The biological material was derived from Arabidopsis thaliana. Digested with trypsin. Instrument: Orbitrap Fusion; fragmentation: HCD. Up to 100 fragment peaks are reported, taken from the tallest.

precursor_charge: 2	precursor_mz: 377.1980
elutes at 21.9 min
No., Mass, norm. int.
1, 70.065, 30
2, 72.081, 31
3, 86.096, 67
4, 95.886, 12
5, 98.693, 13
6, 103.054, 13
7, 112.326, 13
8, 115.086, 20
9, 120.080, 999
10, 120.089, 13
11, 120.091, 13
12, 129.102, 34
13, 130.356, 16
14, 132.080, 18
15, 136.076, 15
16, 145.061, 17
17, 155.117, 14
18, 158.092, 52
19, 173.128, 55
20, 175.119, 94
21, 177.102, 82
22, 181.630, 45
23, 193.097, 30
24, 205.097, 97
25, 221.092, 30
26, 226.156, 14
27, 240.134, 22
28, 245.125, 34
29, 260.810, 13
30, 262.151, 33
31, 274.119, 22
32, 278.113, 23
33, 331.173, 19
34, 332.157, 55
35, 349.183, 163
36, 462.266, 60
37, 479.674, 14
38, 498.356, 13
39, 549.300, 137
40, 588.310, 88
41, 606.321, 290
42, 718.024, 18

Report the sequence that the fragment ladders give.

The 2+ precursor ion, m/z 377.1980, has neutral mass 752.381 Da.

y ions, from the C-terminus, starting at water plus a proton (19.018):
y1 175.119: +156.101 = R
y2 262.151: +87.032 = S
y3 349.183: +87.032 = S
y4 462.266: +113.083 = L/I
y5 549.300: +87.034 = S
y6 606.321: +57.021 = G
From the last y ion up to MH+: 147.07 = F

FGSISSR, calculated mass 752.382 Da, is the peptide that was matched. The mass differences alone cannot distinguish L from I.

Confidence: 0.99
Peaks accounted for: immonium L/I at 86.10, immonium F at 120.08, internal-GS at 145.06, y1-NH3 at 158.09, y1 at 175.12, a2 at 177.10, b2 at 205.10, y2-NH3 at 245.13, y2 at 262.15, b3-H2O at 274.12, y3-H2O at 331.17, y3-NH3 at 332.16, y3 at 349.18, y4 at 462.27, y5 at 549.30, y6-H2O at 588.31, y6 at 606.32